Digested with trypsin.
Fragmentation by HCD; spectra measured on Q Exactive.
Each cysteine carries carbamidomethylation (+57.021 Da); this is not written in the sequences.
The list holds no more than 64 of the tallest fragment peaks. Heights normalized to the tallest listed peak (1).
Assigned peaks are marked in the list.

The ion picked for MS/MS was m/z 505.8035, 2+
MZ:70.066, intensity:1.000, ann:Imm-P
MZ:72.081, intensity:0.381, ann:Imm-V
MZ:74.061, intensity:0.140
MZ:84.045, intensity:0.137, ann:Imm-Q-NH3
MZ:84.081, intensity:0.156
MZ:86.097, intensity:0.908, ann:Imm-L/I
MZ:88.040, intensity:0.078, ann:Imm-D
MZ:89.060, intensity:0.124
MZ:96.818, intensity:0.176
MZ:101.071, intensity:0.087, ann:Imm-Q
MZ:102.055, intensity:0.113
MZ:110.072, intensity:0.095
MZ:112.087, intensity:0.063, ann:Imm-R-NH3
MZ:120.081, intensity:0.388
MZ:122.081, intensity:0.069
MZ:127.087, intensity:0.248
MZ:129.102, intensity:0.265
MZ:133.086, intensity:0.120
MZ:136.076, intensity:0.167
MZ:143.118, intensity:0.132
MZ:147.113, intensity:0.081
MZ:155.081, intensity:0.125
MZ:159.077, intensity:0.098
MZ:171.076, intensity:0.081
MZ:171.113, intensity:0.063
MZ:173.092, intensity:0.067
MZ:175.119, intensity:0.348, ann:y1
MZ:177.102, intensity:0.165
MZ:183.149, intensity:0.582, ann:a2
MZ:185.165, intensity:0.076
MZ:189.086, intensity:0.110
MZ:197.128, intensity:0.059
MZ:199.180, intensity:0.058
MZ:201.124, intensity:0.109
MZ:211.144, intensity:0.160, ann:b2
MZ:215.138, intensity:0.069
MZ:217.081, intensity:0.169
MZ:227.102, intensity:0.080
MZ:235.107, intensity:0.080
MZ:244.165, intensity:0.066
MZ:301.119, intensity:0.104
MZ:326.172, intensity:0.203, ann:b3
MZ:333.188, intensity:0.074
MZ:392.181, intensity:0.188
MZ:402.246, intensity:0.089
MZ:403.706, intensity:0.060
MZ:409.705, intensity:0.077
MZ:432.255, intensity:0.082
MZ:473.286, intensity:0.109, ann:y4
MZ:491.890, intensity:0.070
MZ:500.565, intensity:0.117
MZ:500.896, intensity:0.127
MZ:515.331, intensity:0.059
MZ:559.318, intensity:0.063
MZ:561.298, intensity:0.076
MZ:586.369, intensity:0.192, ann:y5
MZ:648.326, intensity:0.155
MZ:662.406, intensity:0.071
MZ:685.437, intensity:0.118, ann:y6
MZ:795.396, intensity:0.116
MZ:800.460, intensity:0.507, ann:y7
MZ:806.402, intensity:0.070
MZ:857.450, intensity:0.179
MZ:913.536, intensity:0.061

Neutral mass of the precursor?
A neutral mass of 1009.592 Da follows from (m/z − 1.00728) × 2.

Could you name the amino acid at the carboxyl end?
Arginine, written R.

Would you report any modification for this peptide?
Modifications to report: none.

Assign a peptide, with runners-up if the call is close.
PIDVLVQAR, 99%

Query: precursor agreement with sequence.
By calculation the m/z is 505.8033, which means an error of +0.4 ppm.